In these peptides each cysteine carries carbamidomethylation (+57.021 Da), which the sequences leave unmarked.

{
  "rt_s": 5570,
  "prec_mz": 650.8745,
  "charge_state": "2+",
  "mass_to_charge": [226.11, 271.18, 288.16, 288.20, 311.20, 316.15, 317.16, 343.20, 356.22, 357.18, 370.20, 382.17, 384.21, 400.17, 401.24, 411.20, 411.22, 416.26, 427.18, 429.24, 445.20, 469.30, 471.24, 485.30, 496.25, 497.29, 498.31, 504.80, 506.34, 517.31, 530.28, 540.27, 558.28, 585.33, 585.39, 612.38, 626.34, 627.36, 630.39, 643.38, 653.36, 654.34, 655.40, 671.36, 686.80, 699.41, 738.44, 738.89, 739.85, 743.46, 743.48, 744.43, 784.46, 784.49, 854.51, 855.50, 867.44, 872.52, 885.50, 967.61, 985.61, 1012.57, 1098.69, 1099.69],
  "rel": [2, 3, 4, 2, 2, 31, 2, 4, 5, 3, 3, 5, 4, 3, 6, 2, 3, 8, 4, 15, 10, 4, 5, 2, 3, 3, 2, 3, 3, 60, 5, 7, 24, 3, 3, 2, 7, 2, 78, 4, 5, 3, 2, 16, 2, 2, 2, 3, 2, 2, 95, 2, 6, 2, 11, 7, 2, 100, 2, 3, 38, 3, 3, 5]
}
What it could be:
#1 SDLLELLTQIR 99%
Monoisotopic mass: 1299.7398 Da | Mass error: -4.1 ppm | Explained intensity: 79% | Bonds covered: 7 of 10 | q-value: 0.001 | Observed mass: 1299.734 Da
What each peak is: y2-NH3 (271.18) | a3 (288.16) | b3 (316.15) | b4-H2O (411.22) | y3 (416.26) | b4 (429.24) | internal LLEL (469.30) | internal DLLE (471.24) | y4 (517.31) | a5 (530.28) | b5-H2O (540.27) | b5 (558.28) | y5-H2O (612.38) | y5 (630.39) | b6-H2O (653.36) | b6 (671.36) | y6 (743.48) | y7-H2O (854.51) | y7-NH3 (855.50) | y7 (872.52) | b8 (885.50) | y8 (985.61) | y9 (1098.69)

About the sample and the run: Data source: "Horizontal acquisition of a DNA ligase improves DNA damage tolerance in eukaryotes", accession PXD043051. Sample organism: Adineta vaga. Experimental condition: material: whole animal soluble protein extract. Proteins were proteolysed with trypsin. Spectrometer: timsTOF Pro.